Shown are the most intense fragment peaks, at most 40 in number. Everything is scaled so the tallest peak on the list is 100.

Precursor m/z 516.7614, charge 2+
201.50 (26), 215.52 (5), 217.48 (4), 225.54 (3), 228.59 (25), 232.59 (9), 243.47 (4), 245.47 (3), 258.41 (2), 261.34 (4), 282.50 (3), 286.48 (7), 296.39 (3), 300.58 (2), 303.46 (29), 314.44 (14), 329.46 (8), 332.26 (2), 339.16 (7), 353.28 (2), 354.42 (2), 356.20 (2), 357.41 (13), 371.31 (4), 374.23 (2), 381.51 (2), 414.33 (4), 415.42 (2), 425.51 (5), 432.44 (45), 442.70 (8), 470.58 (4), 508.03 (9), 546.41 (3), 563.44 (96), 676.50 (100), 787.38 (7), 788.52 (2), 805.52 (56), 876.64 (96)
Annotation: 232.59 y2, 303.46 y3, 432.44 y4, 563.44 y5, 282.50 y5++, 676.50 y6, 805.52 y7, 876.64 y8, 228.59 b3, 357.41 b4, 470.58 b5, 286.48 y3-NH3, 414.33 y4-H2O, 546.41 y5-NH3, 329.46 a4, 508.03 prec-H2O++
Candidates, best first:
- GVAELMEAGR (0.99)
Elemental formula: C42H73N13O15S | Monoisotopic mass: 1031.5070 Da | Intensity explained: 81% | Bonds covered: 7 of 9 | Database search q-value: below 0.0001 | From protein: Urease subunit gamma (ureA, P75030) | Protein's organism: Bacillus subtilis | Measured neutral mass: 1031.508 Da

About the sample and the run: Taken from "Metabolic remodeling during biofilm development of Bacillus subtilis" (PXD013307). The sample originates from Bacillus subtilis subsp. subtilis NCIB 3610 = ATCC 6051 = DSM 10. Experimental condition: strain: NCIB 3610; material: pellicle biofilm cells; time: 32 h. The peptides result from digestion with trypsin. How were the ions fragmented? By HCD. Expect fragment mass errors of up to 0.5 m/z.